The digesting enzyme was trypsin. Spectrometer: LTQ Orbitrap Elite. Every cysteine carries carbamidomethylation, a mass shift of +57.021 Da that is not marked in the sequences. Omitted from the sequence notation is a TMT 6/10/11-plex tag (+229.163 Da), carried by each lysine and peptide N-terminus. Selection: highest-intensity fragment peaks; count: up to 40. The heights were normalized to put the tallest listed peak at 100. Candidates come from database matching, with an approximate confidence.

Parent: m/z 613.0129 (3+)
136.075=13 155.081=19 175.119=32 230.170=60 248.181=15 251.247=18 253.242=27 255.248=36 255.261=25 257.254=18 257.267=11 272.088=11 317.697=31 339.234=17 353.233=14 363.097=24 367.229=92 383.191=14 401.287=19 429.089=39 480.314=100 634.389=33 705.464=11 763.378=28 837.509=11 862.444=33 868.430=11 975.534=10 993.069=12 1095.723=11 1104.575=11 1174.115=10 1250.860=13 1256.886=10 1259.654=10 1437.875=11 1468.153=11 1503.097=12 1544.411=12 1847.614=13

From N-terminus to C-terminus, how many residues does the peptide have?
Peptide length = 14 residues.

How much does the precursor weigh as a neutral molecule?
1836.017 Da; that is (m/z − 1.00728) times 3.

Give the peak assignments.
175.119 [y1], 401.287 [y3], 763.378 [y6], 862.444 [y7], 975.534 [y8], 1104.575 [y9], 367.229 [b1], 480.314 [b2], 634.389 [b4], 317.697 [b4^2], 339.234 [a1], 155.081 [int(PG)], 363.097 [int(SCD)], 383.191 [int(PGVE)], 230.170 [whole tag]

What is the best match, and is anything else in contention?
HIPGVELVSCDLLR (confidence 99%)